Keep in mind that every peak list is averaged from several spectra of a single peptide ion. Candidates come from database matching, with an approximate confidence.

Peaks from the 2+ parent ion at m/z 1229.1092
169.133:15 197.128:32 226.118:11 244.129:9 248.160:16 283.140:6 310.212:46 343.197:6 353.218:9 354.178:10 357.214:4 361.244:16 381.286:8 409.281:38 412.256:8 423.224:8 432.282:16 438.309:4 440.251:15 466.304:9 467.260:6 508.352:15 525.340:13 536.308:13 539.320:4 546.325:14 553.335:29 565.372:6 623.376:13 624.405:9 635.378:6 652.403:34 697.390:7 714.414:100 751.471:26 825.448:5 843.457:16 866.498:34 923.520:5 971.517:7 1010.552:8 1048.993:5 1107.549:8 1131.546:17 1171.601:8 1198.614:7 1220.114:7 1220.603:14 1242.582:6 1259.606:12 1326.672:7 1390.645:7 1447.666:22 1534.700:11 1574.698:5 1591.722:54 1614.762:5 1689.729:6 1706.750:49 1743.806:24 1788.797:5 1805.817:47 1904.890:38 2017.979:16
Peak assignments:
714.414: y7
1591.722: y15
1706.750: y16
1805.817: y17
310.212: internal-PVI
1904.890: y18
409.281: internal-PVIV
652.403: b6
866.498: b8
197.128: internal-PV
553.335: b5
751.471: b7
1743.806: b16
1447.666: y13
1131.546: y10
432.282: y4
2017.979: y19
248.160: y2
361.244: y3
843.457: y8
440.251: b4
508.352: internal-PVIVV
169.133: internal-PV-CO
1220.603: prec-NH3 2+
546.325: y5
525.340: a5
536.308: b5-NH3
623.376: internal-PVIVVD
1259.606: y11
1534.700: y14
226.118: b2-H2O
354.178: internal-PANA
624.405: a6
244.129: b2
423.224: b4-NH3
1107.549: y21 2+
1010.552: b10
1171.601: y22 2+
412.256: a4
1220.114: prec-H2O 2+
1326.672: b13
1390.645: y12
1198.614: b12
697.390: y7-NH3
971.517: y9
283.140: internal-PAN
1689.729: y16-NH3
1242.582: y11-NH3
635.378: b6-NH3
467.260: internal-PANAL
1574.698: y15-NH3
1614.762: b15
1788.797: y17-NH3
1048.993: b20 2+
923.520: b9
825.448: y8-H2O
438.309: internal-KPVI
Best hit: DKPVIVVDGSGMQC[Carbamidomethyl]QEPANALTK, probability 99%
PTMs: carbamidomethylation on C14
Chemical formula: C103H173N29O36S2
Calculated mass: 2456.2039 Da
Share of listed intensity explained: 95%
Cleavages seen: 19 of 22
Source protein: Uncharacterized protein YibN (yibN, P0AG27)
Order not fixed by the main ion series: P3-V4, P17-A18, T22-K23

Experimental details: Sample source (organism): Escherichia coli. Frag. method: HCD.